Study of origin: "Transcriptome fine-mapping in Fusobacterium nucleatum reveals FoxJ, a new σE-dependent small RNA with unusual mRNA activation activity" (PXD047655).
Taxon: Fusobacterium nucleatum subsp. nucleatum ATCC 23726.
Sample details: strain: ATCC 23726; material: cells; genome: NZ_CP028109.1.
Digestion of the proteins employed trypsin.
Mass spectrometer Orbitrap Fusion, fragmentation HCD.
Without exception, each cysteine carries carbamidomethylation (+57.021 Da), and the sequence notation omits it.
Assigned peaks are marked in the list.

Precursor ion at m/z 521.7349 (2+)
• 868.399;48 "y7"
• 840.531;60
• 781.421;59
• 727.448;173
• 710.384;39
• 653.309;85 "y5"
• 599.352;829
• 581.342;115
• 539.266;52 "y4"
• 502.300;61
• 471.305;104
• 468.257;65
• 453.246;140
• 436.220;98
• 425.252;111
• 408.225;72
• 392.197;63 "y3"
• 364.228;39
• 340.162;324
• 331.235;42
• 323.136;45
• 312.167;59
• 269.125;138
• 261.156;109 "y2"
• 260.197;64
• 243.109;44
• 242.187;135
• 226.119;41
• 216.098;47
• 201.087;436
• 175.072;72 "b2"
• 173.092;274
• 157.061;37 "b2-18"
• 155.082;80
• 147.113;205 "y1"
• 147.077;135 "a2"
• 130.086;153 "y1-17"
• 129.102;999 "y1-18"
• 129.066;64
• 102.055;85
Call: SSSQNFMNK (almost certain)
Modified residues: none | Molecular formula: C42H67N13O16S | Mass error: +0.3 ppm | Share of listed intensity explained: 34% | Bond coverage: 6 of 8 | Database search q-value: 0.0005 | Protein: Cytosol non-specific dipeptidase (FN1277, Q8RE49) | Taxon: Fusobacterium nucleatum | Order taken from the database: S3-Q4
Looks chimeric with: AEIKPGNALK, charge 2, m/z 520.81; its peaks: b2 201.09, y2 260.20, y3 331.24, y5 502.30, y6 599.35, b7 710.38, y7 727.45, b8 781.42, y8 840.53